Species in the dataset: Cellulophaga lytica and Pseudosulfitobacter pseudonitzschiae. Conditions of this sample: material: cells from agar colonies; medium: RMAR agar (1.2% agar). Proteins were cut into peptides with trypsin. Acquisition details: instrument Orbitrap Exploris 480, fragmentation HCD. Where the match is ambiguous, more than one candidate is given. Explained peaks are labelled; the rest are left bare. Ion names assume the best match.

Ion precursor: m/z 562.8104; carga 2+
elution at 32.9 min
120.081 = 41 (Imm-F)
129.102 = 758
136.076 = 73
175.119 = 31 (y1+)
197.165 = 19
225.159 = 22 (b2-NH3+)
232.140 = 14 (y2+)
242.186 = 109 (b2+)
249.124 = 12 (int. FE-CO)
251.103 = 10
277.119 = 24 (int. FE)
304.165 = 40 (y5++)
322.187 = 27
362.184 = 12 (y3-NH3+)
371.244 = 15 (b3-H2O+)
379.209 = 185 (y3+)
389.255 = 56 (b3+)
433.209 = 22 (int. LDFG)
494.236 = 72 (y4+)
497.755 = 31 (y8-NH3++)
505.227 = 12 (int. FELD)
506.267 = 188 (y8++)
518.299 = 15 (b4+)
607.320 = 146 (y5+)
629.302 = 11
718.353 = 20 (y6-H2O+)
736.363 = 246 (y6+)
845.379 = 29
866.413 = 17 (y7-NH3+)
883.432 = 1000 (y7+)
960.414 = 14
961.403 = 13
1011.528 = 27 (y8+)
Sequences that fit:
* LKFELDFGR - 0.99
Chemical formula: C53H81N13O14; Theoretical neutral mass: 1123.6026 Da; Precursor error: +3.2 ppm; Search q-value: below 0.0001; From protein: Nucleotide sugar dehydrogenase (Celly_2630, F0R9V2); Residues: 300-308; Observed mass: 1123.606 Da